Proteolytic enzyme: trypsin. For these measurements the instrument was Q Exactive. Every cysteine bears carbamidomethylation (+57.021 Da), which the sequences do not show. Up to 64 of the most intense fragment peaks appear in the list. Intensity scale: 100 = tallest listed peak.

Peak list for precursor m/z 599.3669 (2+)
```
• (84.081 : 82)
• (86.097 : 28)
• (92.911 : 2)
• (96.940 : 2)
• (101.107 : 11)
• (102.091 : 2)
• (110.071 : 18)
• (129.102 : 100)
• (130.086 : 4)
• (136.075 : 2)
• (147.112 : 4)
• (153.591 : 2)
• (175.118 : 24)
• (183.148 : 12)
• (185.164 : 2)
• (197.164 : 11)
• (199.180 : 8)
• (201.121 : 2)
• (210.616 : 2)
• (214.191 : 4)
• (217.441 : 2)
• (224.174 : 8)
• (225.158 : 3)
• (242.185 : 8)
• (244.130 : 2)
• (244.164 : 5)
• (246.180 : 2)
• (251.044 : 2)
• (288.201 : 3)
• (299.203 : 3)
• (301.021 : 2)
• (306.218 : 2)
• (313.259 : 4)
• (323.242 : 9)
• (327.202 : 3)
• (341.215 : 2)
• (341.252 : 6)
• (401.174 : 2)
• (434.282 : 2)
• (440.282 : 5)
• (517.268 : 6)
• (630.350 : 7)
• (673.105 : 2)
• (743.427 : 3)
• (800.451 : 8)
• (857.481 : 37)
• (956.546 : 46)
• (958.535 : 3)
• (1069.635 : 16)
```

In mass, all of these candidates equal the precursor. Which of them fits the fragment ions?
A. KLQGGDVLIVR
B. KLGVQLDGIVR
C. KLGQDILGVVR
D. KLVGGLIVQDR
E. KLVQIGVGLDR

Answer: D (KLVGGLIVQDR). Matches among the b and y ions: 4 for A, 6 for B, 5 for C, 10 for D and 6 for E.

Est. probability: 99%
Peak labels: 84.081: Imm-K-NH3, 86.097: Imm-L/I, 101.107: a1, 175.118: y1, 214.191: a2, 224.174: b2-H2O, 225.158: b2-NH3, 242.185: b2, 313.259: a3, 323.242: b3-H2O, 327.202: int(LVGG), 341.215: int(IVQ), 341.252: b3, 401.174: y3-NH3, 517.268: y4, 630.350: y5, 743.427: y6, 800.451: y7, 857.481: y8, 956.546: y9, 1069.635: y10